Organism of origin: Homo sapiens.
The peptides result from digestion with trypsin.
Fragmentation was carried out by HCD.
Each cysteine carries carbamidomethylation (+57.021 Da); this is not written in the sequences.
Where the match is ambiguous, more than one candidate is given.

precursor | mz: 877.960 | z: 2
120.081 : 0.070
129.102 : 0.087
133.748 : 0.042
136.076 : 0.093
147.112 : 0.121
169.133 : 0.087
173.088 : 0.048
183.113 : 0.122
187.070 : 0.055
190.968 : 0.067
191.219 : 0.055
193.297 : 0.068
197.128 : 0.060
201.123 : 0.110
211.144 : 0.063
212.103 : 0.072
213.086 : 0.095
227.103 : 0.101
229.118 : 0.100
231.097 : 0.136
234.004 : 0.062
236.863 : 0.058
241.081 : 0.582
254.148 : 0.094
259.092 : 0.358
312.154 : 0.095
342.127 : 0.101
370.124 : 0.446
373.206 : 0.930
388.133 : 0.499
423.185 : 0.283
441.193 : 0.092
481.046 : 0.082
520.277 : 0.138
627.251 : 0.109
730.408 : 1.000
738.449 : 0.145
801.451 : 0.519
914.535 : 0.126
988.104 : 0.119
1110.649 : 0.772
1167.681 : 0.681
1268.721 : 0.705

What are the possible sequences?
EEEVTGPVIAPLFPQ[Deamidated]K 99%

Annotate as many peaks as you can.
| m/z | ion |
|---|---|
| 120.081 | imm. F |
| 129.102 | y1-H2O |
| 147.112 | y1 |
| 169.133 | internal-PV-CO |
| 183.113 | internal-VT-H2O |
| 197.128 | internal-PV |
| 201.123 | internal-VT |
| 211.144 | internal-PL |
| 227.103 | internal-PQ[Deamidated] |
| 229.118 | internal-EV |
| 231.097 | a2 |
| 241.081 | b2-H2O |
| 254.148 | internal-GPV |
| 259.092 | b2 |
| 370.124 | b3-H2O |
| 373.206 | y3 |
| 388.133 | b3 |
| 520.277 | y4 |
| 627.251 | b6-H2O |
| 730.408 | y6 |
| 801.451 | y7 |
| 914.535 | y8 |
| 1110.649 | y10 |
| 1167.681 | y11 |
| 1268.721 | y12 |